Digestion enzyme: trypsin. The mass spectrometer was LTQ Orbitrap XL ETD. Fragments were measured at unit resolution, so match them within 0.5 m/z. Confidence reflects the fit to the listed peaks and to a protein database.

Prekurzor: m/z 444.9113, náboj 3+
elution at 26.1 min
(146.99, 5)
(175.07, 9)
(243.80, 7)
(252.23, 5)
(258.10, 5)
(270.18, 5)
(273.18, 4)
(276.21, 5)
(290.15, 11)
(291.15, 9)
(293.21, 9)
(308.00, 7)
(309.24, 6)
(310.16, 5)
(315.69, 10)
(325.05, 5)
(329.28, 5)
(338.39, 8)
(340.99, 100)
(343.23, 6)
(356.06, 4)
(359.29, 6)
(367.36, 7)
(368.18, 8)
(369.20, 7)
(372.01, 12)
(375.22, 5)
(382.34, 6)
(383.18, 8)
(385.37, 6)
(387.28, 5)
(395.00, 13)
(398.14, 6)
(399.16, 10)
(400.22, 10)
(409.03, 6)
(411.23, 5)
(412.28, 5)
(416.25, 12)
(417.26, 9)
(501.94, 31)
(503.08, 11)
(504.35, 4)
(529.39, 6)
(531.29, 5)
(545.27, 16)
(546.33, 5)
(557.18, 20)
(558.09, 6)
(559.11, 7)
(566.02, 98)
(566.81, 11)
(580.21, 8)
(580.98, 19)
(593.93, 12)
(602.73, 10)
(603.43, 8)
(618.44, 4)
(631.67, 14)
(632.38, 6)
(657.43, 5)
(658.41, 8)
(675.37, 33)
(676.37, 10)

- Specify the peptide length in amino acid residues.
  12 amino acid residues.

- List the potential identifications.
  AMKDVLGDKVEK (0.99)

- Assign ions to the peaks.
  {"146.99": "y1", "175.07": "a2", "276.21": "y2", "338.39": "y6^2", "375.22": "y3", "395.00": "y7^2", "501.94": "y9^2", "545.27": "b5", "546.33": "b5+i", "566.02": "y10^2", "593.93": "b11^2", "618.44": "y5", "631.67": "y11^2", "675.37": "y6", "676.37": "y6+i"}

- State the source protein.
  Heat shock-like 85 kDa protein (P06660), residues 549 to 560 (shared; other genes: 15).

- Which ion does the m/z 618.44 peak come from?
  The peak at m/z 618.44 is assigned to y5, which represents the last 5 residues (DKVEK), charge 1+.